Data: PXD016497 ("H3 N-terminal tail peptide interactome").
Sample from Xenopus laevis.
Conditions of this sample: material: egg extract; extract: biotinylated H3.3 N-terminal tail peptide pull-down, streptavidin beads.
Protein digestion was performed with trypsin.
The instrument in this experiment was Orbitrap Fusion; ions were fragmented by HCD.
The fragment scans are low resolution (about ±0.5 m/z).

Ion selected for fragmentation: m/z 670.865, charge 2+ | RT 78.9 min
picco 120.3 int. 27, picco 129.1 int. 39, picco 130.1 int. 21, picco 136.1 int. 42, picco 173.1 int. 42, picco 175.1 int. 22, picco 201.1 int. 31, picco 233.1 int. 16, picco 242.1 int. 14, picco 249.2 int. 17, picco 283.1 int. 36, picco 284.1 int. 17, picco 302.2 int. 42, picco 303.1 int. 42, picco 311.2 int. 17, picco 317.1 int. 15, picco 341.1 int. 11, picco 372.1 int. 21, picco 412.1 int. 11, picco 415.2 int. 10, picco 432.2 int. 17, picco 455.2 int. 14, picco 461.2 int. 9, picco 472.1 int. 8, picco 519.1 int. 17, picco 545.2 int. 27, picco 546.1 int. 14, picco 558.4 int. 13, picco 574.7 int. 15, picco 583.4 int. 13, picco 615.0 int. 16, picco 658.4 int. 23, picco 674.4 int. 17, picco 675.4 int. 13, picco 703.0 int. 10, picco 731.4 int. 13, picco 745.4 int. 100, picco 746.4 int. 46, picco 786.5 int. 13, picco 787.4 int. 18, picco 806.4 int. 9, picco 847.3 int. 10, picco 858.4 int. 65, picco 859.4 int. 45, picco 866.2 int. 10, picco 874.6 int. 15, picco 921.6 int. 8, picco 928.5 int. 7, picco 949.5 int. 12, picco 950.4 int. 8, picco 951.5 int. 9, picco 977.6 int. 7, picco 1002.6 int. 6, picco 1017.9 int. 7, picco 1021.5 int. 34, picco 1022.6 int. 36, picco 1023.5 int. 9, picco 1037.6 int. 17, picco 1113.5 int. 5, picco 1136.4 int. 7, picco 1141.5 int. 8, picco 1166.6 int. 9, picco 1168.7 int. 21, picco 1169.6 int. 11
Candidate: ATFYLSILEQR
ID confidence: secure
Chemical formula: C62H97N15O18
Monoisotopic mass: 1339.7136 Da
Explained intensity: 44%
Bonds covered: 8 of 10
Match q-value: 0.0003
Source protein: Coatomer subunit gamma (copg1.S, A0A974HM99)
Location: 528-538
Species: Xenopus laevis
Observed mass: 1339.715 Da
Stretches of unproven order: A1-T2, E9-Q10
Peak assignments: 175.1: y1; 432.2: y3; 545.2: y4; 658.4: y5; 745.4: y6; 858.4: y7; 1021.5: y8; 1168.7: y9; 173.1: b2; 1166.6: b10; 415.2: y3-NH3; 302.2: b3-H2O; 455.2: a4; 136.1: Imm-Y; 746.4: y6 isotope; 859.4: y7 isotope; 1169.6: y9 isotope